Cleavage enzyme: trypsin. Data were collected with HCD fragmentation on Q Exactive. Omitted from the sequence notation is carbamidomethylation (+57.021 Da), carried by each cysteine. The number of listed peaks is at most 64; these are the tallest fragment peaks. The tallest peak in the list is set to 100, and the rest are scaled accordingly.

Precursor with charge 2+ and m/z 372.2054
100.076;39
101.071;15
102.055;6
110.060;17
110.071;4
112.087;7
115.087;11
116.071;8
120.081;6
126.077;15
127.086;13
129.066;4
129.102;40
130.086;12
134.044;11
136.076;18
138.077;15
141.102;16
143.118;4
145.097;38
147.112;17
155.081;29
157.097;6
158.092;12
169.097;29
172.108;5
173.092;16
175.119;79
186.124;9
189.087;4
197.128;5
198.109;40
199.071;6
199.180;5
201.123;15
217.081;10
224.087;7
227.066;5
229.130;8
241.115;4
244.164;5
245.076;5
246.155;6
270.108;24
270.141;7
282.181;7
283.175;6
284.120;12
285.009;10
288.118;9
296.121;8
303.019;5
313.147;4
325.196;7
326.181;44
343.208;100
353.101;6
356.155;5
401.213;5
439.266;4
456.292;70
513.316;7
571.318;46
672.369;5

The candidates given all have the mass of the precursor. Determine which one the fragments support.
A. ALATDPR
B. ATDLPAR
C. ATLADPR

B, peptide ATDLPAR.

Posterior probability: 99%
Identified fragments:
175.119,y1
246.155,y2
343.208,y3
456.292,y4
571.318,y5
672.369,y6
173.092,b2
288.118,b3
158.092,y1-NH3
229.130,y2-NH3
325.196,y3-H2O
326.181,y3-NH3
439.266,y4-NH3
155.081,b2-H2O
270.108,b3-H2O
145.097,a2
141.102,internal PA-CO
169.097,internal PA
189.087,internal TD-CO
199.071,internal TD-H2O
217.081,internal TD
282.181,internal LPA
112.087,R-NH3 immonium